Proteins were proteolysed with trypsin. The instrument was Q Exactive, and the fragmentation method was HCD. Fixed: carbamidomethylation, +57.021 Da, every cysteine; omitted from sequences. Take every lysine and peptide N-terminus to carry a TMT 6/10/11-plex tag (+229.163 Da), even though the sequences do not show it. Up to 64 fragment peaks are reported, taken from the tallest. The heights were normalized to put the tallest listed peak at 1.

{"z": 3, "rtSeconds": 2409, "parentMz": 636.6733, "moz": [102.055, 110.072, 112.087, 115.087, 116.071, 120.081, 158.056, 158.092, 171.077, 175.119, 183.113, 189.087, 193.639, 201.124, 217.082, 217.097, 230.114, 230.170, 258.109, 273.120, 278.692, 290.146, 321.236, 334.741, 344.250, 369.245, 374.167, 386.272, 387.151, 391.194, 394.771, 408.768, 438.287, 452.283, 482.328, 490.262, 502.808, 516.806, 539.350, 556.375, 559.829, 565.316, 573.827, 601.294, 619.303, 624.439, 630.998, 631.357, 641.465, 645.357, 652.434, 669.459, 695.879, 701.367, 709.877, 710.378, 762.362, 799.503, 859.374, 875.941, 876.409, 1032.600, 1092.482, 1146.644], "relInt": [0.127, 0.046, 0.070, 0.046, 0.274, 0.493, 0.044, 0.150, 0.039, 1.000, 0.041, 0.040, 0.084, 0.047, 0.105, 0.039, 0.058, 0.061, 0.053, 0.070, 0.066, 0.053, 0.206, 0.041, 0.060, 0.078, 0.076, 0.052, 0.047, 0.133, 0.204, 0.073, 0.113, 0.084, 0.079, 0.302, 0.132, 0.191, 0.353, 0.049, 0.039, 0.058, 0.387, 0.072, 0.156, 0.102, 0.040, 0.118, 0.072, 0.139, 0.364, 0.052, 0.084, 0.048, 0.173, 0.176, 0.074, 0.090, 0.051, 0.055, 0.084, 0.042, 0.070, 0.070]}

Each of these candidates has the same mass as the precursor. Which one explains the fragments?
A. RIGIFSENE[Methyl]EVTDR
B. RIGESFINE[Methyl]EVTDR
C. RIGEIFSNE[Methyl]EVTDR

RIGIFSENE[Methyl]EVTDR (A).

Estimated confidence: fairly high
Peaks accounted for:
175.119  y1
120.081  F immonium
573.827  b8++
652.434  b4-NH3
539.350  b3-NH3
490.262  y4
516.806  b7++
710.378  b10++ iso1
709.877  b10++
619.303  y5
158.092  y1-NH3
645.357  b9++
391.194  y3
102.055  E immonium
217.082  internal-SE
799.503  b5-NH3
452.283  b6++
193.639  b1++
876.409  y7
482.328  b2-NH3
374.167  y3-NH3
762.362  y6
408.768  b5++
601.294  y5-H2O
641.465  a4
112.087  R-NH3 immonium
1092.482  y9
1146.644  b8
273.120  y2-NH3
278.692  b3++
230.170  tag ion
565.316  b8-NH3++
230.114  internal-NE[Methyl]-CO
258.109  internal-NE[Methyl]
290.146  y2
386.272  b1
669.459  b4
859.374  y7-NH3
556.375  b3
701.367  b10-NH3++
387.151  internal-ENE[Methyl]
201.124  internal-VT
1032.600  b7
183.113  internal-VT-H2O
630.998  parent-NH3+++
189.087  internal-SE-CO